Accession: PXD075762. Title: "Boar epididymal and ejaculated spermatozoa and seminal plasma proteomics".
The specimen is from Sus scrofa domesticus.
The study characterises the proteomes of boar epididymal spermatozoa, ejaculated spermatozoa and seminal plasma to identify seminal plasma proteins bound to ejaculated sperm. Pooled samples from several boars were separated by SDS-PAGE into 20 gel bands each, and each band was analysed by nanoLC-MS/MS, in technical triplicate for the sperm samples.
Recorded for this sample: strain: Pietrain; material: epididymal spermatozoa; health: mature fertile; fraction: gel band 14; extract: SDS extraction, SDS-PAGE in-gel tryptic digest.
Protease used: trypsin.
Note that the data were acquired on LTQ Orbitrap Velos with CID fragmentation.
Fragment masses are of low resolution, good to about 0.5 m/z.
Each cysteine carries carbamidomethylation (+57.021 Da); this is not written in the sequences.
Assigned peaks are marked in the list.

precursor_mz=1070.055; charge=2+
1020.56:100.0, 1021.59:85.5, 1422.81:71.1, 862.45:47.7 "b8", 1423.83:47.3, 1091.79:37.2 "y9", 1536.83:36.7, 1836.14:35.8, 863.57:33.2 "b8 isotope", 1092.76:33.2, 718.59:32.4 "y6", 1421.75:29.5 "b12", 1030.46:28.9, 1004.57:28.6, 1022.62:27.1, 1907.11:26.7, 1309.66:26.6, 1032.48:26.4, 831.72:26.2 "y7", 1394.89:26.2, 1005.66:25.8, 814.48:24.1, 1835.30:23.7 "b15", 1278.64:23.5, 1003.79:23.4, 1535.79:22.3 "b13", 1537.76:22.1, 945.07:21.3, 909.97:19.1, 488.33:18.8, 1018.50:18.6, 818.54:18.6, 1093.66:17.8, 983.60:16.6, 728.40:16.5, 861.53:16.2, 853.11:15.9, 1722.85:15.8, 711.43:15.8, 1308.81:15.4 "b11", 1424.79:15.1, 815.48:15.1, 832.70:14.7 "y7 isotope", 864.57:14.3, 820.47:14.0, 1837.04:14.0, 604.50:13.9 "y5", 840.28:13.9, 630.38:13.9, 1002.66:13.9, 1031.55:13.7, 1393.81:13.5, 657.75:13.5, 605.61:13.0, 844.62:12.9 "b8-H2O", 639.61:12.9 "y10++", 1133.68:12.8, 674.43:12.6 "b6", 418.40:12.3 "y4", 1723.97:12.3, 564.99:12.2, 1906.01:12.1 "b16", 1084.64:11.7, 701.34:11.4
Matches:
1. RPGVYTSTWPYLNWIASK [99%]
Modifications: none
Explained intensity: 24%
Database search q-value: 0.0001
Measured neutral mass: 2138.095 Da
Stretches of unproven order: R1-T6, S7-T8, P10-Y11, S17-K18